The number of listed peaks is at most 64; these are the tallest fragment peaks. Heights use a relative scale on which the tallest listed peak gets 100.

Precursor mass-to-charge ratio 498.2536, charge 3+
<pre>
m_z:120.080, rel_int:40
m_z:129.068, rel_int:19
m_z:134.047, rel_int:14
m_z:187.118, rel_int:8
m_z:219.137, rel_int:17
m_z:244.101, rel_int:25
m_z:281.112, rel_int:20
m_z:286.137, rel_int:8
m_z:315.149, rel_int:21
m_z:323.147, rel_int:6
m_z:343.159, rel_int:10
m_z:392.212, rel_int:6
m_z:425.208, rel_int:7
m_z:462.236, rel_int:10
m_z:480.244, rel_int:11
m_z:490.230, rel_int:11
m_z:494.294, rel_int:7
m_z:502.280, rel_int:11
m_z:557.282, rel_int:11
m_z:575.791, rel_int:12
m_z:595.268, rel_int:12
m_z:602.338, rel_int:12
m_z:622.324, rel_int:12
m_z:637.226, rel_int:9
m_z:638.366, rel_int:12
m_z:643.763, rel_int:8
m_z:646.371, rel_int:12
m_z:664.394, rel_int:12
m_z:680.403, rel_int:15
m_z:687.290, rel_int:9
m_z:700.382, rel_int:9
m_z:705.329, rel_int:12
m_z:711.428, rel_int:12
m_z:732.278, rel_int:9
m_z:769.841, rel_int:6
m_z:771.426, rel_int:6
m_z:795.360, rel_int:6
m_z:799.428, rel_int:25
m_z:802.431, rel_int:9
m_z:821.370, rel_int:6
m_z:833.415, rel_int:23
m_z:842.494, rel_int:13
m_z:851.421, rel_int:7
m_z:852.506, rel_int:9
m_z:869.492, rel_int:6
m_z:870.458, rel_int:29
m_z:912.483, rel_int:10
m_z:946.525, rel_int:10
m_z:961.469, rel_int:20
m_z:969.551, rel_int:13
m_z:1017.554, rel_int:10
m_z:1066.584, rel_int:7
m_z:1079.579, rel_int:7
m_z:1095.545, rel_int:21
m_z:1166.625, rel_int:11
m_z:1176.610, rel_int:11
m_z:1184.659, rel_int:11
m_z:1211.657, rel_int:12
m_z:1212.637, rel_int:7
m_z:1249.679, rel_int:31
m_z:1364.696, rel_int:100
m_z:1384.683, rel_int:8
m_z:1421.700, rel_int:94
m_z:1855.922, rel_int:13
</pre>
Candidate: AGDVAFVKHSTVFD [near certain, 99%]
Mods: none | Formula: C68H101N17O21 | Calculated monoisotopic mass: 1491.7358 Da | Explained intensity: 44% | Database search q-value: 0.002 | Protein: Serotransferrin (TF, Q29443) | Position in protein: 222-235 | Neutral mass: 1491.739 Da
Ions assigned: y1 (134.05) | y2 (281.11) | y6 (705.33) | y7 (833.42) | y10 2+ (575.79) | y11 (1249.68) | y12 (1364.70) | y13 (1421.70) | b2 (129.07) | b4 (343.16) | b11 2+ (557.28) | b12 (1212.64) | b11-H2O (1095.55) | int(DVA) (286.14) | imm F (120.08)

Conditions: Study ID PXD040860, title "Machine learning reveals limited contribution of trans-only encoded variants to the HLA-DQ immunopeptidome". The origin of the sample is Homo sapiens. Conditions of this sample: run type: fraction series; strain: IHW09023; material: HLA-homozygous B lymphoblastoid cells; medium: RPMI with 15% fetal bovine serum and sodium pyruvate; extract: HLA-DQ-bound peptides (SPVL3 antibody affinity eluate); fraction: RP-HPLC fraction 20. A protease was not used on the sample before the peptides were measured. Recorded on TripleTOF 5600.